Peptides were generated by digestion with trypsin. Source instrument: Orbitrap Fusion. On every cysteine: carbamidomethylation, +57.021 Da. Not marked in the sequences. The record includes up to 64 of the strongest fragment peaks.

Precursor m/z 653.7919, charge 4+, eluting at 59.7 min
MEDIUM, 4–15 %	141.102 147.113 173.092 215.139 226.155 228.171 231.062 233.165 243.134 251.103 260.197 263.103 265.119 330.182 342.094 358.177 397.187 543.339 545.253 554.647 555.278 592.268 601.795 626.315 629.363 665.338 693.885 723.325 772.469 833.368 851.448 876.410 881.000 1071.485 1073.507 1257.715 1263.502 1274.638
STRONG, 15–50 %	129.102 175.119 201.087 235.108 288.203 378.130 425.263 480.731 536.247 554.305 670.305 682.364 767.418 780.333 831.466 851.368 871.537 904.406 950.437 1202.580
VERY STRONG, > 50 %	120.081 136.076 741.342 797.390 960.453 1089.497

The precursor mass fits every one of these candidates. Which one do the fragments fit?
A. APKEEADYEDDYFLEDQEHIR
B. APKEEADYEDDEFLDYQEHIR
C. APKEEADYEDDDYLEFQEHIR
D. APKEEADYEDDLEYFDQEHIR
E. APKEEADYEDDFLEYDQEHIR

APKEEADYEDDFLEYDQEHIR, labeled E.

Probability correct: 99%
Annotated peaks:
| m/z | ion |
|---|---|
| 120.081 | imm F |
| 136.076 | imm Y |
| 141.102 | a2 |
| 173.092 | int. EA-CO |
| 175.119 | y1 |
| 201.087 | int. EA |
| 215.139 | int. LE-CO |
| 226.155 | int. PK |
| 231.062 | int. DD |
| 235.108 | int. DF-CO |
| 243.134 | int. LE |
| 263.103 | int. DF |
| 288.203 | y2 |
| 378.130 | int. DDF |
| 425.263 | y3 |
| 480.731 | y7++ |
| 536.247 | y8-H2O++ |
| 545.253 | y8++ |
| 554.305 | y4 |
| 555.278 | b5 |
| 601.795 | y9++ |
| 626.315 | b6 |
| 665.338 | y5-NH3 |
| 670.305 | int. PKEEAD |
| 682.364 | y5 |
| 723.325 | b7-H2O |
| 741.342 | b7 |
| 797.390 | y6 |
| 876.410 | a8 |
| 904.406 | b8 |
| 960.453 | y7 |
| 1071.485 | y8-H2O |
| 1089.497 | y8 |
| 1202.580 | y9 |
| 1263.502 | b11 |